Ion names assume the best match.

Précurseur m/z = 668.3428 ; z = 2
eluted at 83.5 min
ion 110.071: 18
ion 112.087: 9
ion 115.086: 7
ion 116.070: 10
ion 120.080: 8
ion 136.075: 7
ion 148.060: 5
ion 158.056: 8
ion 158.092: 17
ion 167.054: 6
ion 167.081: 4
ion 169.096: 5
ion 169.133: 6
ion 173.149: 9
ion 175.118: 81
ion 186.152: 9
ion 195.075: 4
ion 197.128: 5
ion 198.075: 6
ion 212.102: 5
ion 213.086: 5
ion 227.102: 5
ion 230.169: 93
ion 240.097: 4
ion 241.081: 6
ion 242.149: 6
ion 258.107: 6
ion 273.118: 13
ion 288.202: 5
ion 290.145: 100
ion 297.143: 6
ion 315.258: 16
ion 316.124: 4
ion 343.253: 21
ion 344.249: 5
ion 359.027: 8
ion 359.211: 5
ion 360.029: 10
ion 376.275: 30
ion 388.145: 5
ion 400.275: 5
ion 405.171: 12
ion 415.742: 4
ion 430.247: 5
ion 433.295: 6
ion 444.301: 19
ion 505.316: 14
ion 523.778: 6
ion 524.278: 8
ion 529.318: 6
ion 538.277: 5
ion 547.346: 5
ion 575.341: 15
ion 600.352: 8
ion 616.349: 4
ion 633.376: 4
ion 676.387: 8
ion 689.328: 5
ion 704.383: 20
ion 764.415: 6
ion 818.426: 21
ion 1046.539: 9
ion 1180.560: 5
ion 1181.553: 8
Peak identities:
175.118: y1
290.145: y2
405.171: y3
343.253: b1
444.301: b2
575.341: b3
704.383: b4
818.426: b5
1046.539: b7
158.092: y1-NH3
273.118: y2-NH3
388.145: y3-NH3
315.258: a1
547.346: a3
676.387: a4
112.087: Imm-R-NH3
230.169: intact tag
Interpretation: [+229.1629]-LTMQ[+0.9840]NLN[+0.9840]DR, probability 80%; alternatively [+229.1629]-ITMQ[+0.9840]NLN[+0.9840]DR, probability 20%
These differ only by I and L, which have the same mass.
Observed mass: 1334.671 Da

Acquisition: Sample: Homo sapiens. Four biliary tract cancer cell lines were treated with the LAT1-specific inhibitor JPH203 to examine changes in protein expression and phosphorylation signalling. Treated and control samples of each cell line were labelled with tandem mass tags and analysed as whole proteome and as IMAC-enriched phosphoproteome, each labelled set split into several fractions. The sample: strain: HuCCT1; material: biliary tract cancer cells; extract: whole proteome. Digested with trypsin. Source instrument: Q Exactive.